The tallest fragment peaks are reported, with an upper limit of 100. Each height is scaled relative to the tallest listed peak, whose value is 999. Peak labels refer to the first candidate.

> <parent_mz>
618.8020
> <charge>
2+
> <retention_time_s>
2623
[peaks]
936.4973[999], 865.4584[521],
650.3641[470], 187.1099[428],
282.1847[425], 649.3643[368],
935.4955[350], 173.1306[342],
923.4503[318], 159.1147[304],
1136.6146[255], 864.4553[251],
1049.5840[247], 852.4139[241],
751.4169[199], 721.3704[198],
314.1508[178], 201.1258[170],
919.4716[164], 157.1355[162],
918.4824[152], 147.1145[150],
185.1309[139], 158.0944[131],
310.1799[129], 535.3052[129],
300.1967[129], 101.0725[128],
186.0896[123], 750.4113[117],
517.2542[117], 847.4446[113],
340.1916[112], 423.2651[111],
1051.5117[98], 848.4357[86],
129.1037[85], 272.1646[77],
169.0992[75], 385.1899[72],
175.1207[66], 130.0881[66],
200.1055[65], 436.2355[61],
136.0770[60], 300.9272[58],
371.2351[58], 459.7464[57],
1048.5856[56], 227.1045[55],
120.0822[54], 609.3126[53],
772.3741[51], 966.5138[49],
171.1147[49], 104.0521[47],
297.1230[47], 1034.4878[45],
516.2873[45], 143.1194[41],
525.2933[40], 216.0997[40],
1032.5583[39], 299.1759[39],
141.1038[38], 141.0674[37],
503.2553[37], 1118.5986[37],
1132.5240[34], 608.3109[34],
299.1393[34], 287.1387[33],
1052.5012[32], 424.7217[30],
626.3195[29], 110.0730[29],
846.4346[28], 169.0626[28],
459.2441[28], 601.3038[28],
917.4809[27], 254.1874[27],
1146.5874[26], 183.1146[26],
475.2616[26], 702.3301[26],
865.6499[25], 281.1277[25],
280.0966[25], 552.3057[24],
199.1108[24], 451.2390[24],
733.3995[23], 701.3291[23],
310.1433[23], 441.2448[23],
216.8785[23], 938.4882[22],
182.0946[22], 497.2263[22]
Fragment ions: 101.0725: imm(Q) | 104.0521: imm(M) | 120.0822: imm(F) | 158.0944: a2 | 169.0626: b2-NH3 | 175.1207: y1 | 186.0896: b2 | 297.1230: b3-NH3 | 314.1508: b3 | 385.1899: b4 | 436.2355: y3 | 517.2542: y9-H2O^2+ | 535.3052: y4 | 721.3704: y6 | 852.4139: y7 | 923.4503: y8 | 1034.4878: y9-NH3 | 1051.5117: y9
Candidate sequences: {"NAQAMADVFNR": "very high"}
Modified residues: none
Calculated monoisotopic mass: 1235.5717 Da
Precursor mass error: +14.3 ppm
Bonds covered: 7 of 10
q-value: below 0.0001
Taxon: Leuconostoc gelidum
Another precursor seems to contribute: VSIANTPELYK (2+, m/z 617.85): 147.1145: y1 | 187.1099: b2 | 300.1967: b3 | 310.1799: y2 | 371.2351: b4 | 423.2651: y3 | 552.3057: y4 | 649.3643: y5 | 750.4113: y6 | 864.4553: y7 | 935.4955: y8 | 1048.5856: y9

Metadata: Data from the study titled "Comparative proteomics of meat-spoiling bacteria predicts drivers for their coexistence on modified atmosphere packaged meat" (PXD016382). Sample conditions: material: bacterial cells; medium: meat simulation medium; time: exponential growth phase. The digestion used trypsin. Acquired on Q Exactive HF-X with HCD.